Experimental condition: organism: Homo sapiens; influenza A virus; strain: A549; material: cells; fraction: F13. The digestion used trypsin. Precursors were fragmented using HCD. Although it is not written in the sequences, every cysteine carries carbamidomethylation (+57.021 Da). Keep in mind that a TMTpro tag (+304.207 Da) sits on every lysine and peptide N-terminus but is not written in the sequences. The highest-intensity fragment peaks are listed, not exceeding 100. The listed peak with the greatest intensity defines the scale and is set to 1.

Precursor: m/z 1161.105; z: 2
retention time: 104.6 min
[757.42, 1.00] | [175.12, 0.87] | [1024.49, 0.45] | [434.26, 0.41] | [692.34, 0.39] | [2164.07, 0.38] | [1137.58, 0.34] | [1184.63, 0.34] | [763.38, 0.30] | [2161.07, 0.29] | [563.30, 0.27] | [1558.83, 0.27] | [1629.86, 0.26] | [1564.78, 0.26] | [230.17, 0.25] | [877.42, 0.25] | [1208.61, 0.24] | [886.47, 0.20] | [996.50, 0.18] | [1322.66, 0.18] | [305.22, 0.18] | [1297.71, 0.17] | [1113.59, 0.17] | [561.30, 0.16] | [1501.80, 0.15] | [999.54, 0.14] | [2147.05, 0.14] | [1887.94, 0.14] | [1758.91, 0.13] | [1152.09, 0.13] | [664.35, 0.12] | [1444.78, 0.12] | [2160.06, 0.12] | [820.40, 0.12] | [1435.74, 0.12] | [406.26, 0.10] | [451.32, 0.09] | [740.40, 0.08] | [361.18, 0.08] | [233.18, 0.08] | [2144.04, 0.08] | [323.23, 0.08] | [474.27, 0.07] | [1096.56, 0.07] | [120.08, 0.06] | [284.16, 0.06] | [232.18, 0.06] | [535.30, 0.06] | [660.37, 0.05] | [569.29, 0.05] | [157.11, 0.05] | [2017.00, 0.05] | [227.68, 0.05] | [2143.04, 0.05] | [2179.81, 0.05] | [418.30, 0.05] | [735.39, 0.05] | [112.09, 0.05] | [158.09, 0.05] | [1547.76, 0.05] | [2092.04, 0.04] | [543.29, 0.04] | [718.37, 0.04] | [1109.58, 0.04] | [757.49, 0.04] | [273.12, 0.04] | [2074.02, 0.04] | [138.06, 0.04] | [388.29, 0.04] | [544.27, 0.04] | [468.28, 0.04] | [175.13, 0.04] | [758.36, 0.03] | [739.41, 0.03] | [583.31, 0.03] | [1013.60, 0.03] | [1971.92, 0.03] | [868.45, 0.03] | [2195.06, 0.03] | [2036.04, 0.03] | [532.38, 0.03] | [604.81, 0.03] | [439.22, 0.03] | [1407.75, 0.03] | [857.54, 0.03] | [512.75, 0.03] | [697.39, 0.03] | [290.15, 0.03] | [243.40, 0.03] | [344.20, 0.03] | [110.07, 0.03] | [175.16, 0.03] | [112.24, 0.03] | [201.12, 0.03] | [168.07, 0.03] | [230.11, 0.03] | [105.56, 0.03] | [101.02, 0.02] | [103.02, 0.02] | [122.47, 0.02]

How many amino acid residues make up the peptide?
Residue count: 19.

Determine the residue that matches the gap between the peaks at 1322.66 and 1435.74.
The gap amounts to 113.08; the matching residue is leucine or isoleucine (L/I) at residue mass 113.08.

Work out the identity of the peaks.
y7	757.42
y1	175.12
b7	1024.49
b1	434.26
b3	692.34
b8	1137.58
y11	1184.63
b4	763.38
b2	563.30
y15	1558.83
y16	1629.86
b12	1564.78
b6	877.42
b9	1208.61
y8	886.47
a7	996.50
b10	1322.66
cleaved tag	305.22
y12	1297.71
y10	1113.59
y5	561.30
y14	1501.80
y9	999.54
y18	1887.94
y17	1758.91
p-H2O++	1152.09
a3	664.35
y13	1444.78
b5	820.40
b11	1435.74
a1	406.26
y7-NH3	740.40
y3	361.18
y4	474.27
y10-NH3	1096.56
imm. F	120.08
internal PVS	284.16
a2	535.30
y6	660.37
y1-H2O	157.11
a4	735.39
imm. R-NH3	112.09
y1-NH3	158.09
b12-NH3	1547.76
y5-H2O	543.29
a8	1109.58
y2-NH3	273.12
y5-NH3	544.27
internal PVSLA	468.28
y7-H2O	739.41
internal PVSLAD	583.31
y8-H2O	868.45
a11	1407.75
y2	290.15
internal SL	201.12

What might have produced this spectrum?
EEEAGGFIANLEPVSLADR (99%)

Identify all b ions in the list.
b1, b2, b3, b4, b5, b6, b7, b8, b9, b10, b11 and b12.

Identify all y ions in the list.
y1, y2, y3, y4, y5, y6, y7, y8, y9, y10, y11, y12, y13, y14, y15, y16, y17 and y18.